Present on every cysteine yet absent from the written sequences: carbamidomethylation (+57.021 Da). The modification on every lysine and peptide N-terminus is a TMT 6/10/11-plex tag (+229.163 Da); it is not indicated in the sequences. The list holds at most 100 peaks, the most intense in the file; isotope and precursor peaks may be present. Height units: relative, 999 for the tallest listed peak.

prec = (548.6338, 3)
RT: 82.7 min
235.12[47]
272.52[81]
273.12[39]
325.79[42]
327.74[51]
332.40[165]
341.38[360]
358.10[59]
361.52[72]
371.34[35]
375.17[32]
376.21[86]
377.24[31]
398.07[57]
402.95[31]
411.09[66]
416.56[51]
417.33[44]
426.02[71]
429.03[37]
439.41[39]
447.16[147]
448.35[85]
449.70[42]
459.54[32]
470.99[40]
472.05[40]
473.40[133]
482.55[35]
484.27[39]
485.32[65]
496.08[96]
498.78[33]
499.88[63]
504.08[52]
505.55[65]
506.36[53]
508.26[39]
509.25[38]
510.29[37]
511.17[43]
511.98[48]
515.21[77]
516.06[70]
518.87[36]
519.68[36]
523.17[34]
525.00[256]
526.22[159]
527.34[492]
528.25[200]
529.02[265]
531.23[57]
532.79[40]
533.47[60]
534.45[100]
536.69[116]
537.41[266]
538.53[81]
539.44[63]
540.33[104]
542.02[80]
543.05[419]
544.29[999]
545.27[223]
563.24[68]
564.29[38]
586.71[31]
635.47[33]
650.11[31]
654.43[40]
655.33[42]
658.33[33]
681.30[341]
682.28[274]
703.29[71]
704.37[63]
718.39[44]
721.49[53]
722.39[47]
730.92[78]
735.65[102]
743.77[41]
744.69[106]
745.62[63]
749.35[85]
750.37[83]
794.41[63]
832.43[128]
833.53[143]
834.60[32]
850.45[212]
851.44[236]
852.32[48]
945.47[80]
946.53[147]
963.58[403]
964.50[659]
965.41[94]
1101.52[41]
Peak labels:
- y4, 447.16
- y5, 544.29
- y6, 681.30
- y6^2+, 341.38
- y7, 794.41
- y11^2+, 658.33
- b3, 563.24
- b4, 749.35
- b5, 850.45
- b6, 963.58
- b11^2+, 735.65
- b5-H2O, 832.43
- b6-H2O^2+, 473.40
- b7-H2O^2+, 542.02
Interpretation: VSFWTIHPSANR (0.99)
PTMs: only the fixed ones
Monoisotopic mass: 1642.8783 Da
Precursor mass error: +0.8 ppm
Bonds covered: 8 of 11
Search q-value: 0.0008
Protein: Forkhead box protein M1 (FOXM1, Q08050)
Organism: Homo sapiens
Measured neutral mass: 1642.880 Da
Order not fixed by the main ion series: S2-F3, S9-N11

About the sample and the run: Sample source (organism): Homo sapiens. Sample conditions: run type: fraction series; strain: Jurkat; material: cells; health: T-cell acute lymphoblastic leukemia cell line; time: 4 hours; tmt channels: vehicle (DMSO) x3, ALV1 1 µM, ALV2 1 µM; fraction: 6. Proteolysis was carried out with trypsin. The peptide ions were fragmented by CID; the mass spectrometer was Orbitrap Fusion Lumos. The fragment scans are low resolution (about ±0.5 m/z).